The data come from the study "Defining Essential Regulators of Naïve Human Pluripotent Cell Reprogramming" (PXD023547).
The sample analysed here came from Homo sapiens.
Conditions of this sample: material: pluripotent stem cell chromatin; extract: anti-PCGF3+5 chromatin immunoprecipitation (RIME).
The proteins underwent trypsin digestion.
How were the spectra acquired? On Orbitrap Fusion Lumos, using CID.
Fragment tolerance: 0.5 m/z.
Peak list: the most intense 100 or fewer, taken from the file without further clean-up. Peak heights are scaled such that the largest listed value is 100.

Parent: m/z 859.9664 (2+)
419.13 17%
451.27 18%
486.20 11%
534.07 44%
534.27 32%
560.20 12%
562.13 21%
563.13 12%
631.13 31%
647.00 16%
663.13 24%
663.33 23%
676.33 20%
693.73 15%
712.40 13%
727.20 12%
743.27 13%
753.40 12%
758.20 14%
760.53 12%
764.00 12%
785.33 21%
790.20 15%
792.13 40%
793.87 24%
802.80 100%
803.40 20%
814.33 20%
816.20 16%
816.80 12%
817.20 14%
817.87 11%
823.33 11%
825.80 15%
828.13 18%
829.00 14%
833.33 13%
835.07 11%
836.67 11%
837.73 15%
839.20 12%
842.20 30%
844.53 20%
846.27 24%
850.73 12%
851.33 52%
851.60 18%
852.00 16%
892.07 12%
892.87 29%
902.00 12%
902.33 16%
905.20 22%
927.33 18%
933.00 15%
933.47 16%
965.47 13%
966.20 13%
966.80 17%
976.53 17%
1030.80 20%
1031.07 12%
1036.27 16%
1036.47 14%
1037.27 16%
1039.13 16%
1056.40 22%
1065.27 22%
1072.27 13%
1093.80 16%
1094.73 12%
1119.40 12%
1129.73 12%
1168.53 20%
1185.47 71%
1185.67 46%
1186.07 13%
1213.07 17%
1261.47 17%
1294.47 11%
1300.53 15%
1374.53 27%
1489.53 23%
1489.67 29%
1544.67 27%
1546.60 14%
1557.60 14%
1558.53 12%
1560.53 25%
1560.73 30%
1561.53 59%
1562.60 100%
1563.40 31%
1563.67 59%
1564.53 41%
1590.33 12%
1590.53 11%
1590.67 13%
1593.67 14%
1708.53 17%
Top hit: [TMTpro]-NDEELNK[Glutaryl]LLGR (prob. 90%)
PTMs: a TMTpro tag on the N-terminus and glutarylation on K7
Elemental formula: C67[13C]7H124N18[15N]2O26
Calculated monoisotopic mass: 1717.9171 Da
Precursor mass error: +0.7 ppm
Cleavages seen: 8 of 10
Observed mass: 1717.918 Da
Order taken from the database: N6-K7, L9-G10
What each peak is: 419.13 (b1), 534.07 (b2), 631.13 (b7(2+)), 663.13 (b3), 792.13 (b4), 814.33 (y6), 850.73 (parent-H2O(2+)), 905.20 (b5), 927.33 (y7), 1056.40 (y8), 1185.47 (y9), 1261.47 (b7), 1300.53 (y10), 1374.53 (b8), 1544.67 (b10)